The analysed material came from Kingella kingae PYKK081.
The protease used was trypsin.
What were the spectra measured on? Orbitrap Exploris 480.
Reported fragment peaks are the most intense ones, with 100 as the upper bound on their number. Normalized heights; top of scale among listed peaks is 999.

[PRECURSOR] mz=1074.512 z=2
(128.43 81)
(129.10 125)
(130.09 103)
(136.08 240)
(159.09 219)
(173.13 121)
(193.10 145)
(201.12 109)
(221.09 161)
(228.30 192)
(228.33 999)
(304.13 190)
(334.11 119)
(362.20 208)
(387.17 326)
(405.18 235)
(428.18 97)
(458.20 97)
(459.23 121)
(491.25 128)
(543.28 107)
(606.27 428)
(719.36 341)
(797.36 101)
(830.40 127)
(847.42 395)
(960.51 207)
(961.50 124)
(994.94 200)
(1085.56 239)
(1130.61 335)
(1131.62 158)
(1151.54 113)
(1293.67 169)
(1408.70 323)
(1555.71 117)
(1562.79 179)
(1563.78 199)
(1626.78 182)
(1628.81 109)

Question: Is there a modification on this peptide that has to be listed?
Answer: Yes, the peptide carries oxidation on M7.

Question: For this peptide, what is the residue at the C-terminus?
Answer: Lysine (K)

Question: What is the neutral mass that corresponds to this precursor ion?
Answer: 2147.009 Da, where the mass equals 2 times (m/z − 1.00728).

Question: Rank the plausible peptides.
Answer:
* GYTTVAM(+15.99)DYGLIQLDENTK: very high, 99%

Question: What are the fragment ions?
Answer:
- 362.20: y3 +NTK
- 491.25: y4 +E
- 606.27: y5 +D
- 719.36: y6 +L
- 847.42: y7 +Q
- 960.51: y8 +I
- 1130.61: y10 +GL
- 1293.67: y11 +Y
- 1408.70: y12 +D
- 1555.71: y13 +M(+15.99)
- 1626.78: y14 +A
- 221.09: b2 +GY
- 129.10: y1-18
- 130.09: y1-17
- 830.40: y7-17
- 304.13: b3-18
- 405.18: b4-18
- 193.10: a2
- 173.13: TV-28 internal
- 201.12: TV internal
- 334.11: AM(+15.99)D internal
- 136.08: Imm-Y

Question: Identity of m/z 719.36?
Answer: It is y6 at m/z 719.36: the last 6 residues (LDENTK), charge 1+.

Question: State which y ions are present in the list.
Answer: y3, y4, y5, y6, y7, y8, y10, y11, y12, y13 and y14.

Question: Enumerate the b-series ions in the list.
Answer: b2.

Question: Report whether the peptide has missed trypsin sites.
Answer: None.